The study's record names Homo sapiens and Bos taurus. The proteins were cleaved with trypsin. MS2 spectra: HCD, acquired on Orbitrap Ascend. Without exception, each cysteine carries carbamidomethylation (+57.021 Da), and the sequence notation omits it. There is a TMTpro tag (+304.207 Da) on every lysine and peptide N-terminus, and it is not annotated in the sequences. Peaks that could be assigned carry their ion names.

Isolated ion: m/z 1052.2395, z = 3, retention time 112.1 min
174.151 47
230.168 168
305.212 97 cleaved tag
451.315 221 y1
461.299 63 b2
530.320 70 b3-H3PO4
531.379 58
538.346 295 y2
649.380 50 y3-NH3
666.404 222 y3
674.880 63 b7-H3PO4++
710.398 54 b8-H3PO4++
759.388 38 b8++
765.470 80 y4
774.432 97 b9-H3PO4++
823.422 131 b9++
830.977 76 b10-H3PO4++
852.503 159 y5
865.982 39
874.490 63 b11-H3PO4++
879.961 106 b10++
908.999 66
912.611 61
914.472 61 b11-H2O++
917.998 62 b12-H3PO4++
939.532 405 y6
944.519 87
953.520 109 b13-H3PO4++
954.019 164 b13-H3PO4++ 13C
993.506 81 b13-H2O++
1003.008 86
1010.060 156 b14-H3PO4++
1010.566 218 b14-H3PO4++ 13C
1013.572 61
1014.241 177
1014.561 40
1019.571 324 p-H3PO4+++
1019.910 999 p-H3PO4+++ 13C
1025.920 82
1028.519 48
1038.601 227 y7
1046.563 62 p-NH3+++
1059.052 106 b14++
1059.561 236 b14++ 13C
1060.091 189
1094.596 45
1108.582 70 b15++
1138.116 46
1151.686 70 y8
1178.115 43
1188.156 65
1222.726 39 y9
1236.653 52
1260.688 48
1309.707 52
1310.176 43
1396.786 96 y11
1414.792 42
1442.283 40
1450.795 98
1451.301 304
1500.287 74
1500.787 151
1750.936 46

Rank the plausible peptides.
GVS(ph)QEKEAQISSAIVSSVQSK
Est. probability: 0.99

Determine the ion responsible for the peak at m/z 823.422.
m/z 823.422 represents b9++, namely the first 9 residues (GVSQEKEAQ), charge 2+.

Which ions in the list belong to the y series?
y1, y2, y3, y4, y5, y6, y7, y8, y9 and y11.

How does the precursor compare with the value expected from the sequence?
Since the calculated m/z is 1052.2441, the error works out to -4.4 ppm.